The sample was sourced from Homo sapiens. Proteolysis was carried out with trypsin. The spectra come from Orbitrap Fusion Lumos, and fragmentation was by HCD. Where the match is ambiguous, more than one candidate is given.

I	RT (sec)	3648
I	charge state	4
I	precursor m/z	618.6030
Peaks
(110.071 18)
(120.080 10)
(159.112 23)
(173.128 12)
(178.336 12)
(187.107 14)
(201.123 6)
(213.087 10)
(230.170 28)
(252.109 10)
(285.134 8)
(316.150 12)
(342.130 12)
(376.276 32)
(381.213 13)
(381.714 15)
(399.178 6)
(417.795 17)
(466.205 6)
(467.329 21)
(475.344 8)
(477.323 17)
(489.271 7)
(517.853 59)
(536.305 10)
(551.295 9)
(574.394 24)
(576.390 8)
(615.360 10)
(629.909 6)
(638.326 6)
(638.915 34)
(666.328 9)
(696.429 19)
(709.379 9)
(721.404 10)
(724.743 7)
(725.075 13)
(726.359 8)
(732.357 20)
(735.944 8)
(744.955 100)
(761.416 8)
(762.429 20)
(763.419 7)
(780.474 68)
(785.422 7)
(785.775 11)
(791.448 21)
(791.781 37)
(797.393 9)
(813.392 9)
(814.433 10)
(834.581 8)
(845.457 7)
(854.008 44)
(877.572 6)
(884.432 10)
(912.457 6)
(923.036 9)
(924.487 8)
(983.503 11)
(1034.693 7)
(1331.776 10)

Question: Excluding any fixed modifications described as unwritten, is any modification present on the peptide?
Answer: Yes, the peptide bears a TMT 6/10/11-plex tag on K16 and a TMT 6/10/11-plex tag on K18.

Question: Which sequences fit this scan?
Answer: VSLDVNHFAPDELTVK[TMT6plex]TK[TMT6plex]
Assignment confidence: confident

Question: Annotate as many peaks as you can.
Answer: 110.071 (imm(H)); 120.080 (imm(F)); 159.112 (a2); 173.128 (int(SL-CO)); 187.107 (b2); 201.123 (int(SL)); 213.087 (int(PD)); 230.170 (cleaved tag); 252.109 (int(NH)); 285.134 (int(HF)); 316.150 (int(SLD)); 342.130 (int(PDE)); 376.276 (y1); 399.178 (int(NHF)); 417.795 (y3++); 466.205 (int(DVNH)); 467.329 (y4++); 477.323 (y2); 517.853 (y5++); 574.394 (y6++); 615.360 (y12+++); 629.909 (y7-H2O++); 638.915 (y7++); 696.429 (y8++); 724.743 (y15+++); 725.075 (y15+++ 13C); 735.944 (y9-H2O++); 744.955 (y9++); 762.429 (y16+++); 780.474 (y10++); 791.448 (y17+++); 791.781 (y17+++ 13C); 834.581 (y3); 854.008 (y11++); 912.457 (b8); 983.503 (b9); 1034.693 (y5)

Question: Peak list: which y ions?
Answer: y1, y2, y3, y4, y5, y6, y7, y8, y9, y10, y11, y12, y15, y16 and y17.

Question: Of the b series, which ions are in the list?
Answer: b2, b8 and b9.

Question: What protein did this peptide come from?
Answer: Heat shock protein beta-1 (HSPB1, P04792), residues 97 to 114.